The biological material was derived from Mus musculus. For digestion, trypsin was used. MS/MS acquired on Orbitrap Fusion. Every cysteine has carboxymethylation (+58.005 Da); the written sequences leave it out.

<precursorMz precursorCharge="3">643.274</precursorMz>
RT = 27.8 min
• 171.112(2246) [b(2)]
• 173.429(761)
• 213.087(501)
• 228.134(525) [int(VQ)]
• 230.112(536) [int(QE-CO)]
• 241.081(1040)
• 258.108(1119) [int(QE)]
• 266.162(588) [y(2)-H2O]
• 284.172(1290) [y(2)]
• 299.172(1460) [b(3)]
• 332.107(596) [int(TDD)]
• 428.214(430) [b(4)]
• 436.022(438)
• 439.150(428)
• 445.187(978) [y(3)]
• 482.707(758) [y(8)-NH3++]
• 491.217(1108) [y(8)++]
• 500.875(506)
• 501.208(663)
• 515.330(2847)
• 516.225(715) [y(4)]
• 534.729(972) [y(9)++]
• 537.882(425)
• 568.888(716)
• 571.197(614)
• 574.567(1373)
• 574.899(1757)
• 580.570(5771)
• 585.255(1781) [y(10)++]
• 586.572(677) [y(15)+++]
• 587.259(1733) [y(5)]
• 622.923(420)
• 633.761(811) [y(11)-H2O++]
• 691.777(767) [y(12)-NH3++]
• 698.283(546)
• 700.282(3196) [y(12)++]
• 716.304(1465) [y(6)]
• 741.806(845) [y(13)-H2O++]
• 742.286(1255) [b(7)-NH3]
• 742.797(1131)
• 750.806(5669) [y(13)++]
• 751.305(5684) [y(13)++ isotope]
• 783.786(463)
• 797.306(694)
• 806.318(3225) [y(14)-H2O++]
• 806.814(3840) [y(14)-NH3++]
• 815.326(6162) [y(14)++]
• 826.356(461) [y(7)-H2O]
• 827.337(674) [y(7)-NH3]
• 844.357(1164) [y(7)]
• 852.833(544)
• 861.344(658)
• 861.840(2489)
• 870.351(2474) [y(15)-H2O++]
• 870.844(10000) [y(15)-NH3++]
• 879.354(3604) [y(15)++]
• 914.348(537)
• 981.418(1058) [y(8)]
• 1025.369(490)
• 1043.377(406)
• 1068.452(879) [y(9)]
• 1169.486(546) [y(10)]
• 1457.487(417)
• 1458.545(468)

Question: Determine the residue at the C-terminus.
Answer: Lysine (K).

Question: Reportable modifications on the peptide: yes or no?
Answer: None.

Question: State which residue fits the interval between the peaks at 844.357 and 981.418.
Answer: For a gap of 137.061, the match is histidine (H), with residue mass 137.059.

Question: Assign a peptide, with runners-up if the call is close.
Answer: AVQETDDTSHQEAACHK
How sure: confident